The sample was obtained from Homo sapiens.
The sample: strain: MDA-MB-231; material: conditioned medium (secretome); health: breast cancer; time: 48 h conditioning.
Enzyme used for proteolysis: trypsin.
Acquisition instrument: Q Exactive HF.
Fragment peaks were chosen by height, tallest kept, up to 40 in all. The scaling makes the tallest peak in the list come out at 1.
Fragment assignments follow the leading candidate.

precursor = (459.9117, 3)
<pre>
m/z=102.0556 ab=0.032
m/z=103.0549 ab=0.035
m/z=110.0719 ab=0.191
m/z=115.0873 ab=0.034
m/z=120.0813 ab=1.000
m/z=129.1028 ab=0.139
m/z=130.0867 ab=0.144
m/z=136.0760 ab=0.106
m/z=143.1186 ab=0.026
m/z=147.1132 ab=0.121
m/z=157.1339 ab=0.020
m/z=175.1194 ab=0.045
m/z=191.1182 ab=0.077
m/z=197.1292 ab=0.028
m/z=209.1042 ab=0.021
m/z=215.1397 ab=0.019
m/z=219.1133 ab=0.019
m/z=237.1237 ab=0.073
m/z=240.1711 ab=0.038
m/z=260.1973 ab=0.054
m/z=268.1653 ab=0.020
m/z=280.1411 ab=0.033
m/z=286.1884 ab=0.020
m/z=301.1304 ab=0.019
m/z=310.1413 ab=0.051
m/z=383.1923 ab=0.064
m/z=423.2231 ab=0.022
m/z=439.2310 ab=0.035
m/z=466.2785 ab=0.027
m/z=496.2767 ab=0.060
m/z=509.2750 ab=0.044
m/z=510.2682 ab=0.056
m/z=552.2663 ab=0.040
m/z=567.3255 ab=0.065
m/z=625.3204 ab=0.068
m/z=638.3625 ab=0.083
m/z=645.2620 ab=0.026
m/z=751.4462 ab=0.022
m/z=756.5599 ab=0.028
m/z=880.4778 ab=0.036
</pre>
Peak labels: 147.1132 is y1 +K, 260.1973 is y2 +L, 880.4778 is y7, 509.2750 is y8 2+ +H, 219.1133 is b2 +FA, 129.1028 is y1-H2O, 130.0867 is y1-NH3, 191.1182 is a2, 209.1042 is internal AH, 280.1411 is internal AAH, 301.1304 is internal HY, 102.0556 is imm(E), 110.0719 is imm(H), 120.0813 is imm(F), 136.0760 is imm(Y)
Possible sequences:
* FAAAHYNTEILK (90%)
Molecular formula: C64H96N16O18 | Monoisotopic mass: 1376.7089 Da | Share of listed intensity explained: 67% | Protein: Vascular endothelial growth factor C (VEGFC, P49767) | Residues: 109-120 | Neutral mass: 1376.713 Da | Order not fixed by the main ion series: F1-A2, Y6-I10